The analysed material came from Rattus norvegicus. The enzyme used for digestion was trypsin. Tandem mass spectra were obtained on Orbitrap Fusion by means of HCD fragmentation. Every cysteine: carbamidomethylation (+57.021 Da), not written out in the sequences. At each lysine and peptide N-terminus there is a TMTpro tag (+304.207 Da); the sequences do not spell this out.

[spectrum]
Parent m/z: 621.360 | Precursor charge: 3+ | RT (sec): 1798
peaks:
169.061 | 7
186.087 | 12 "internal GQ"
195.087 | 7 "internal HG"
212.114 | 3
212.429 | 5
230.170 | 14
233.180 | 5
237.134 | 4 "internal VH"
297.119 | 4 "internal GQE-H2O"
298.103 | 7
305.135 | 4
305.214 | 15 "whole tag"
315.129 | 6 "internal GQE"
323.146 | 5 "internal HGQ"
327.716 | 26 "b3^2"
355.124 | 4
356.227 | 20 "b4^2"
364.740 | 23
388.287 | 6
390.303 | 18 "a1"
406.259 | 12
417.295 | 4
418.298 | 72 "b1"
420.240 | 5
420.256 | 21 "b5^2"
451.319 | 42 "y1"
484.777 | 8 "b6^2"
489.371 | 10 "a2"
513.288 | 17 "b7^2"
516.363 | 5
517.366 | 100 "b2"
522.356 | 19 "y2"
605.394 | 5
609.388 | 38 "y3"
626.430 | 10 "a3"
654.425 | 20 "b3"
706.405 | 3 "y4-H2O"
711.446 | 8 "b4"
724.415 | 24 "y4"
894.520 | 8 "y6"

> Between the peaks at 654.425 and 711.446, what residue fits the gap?
It works out to 57.021, which fits glycine (G) (residue mass 57.021).

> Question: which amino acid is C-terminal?
It is lysine (K).

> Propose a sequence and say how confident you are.
1. LVHGQEGLDSAK (0.99)

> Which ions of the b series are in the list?
b1, b2, b3, b4, b5, b6 and b7.

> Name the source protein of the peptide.
Tyrosine--tRNA ligase, mitochondrial (Yars2, Q5I0L3), residues 350 to 361.

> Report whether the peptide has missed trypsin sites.
Missed sites: 0.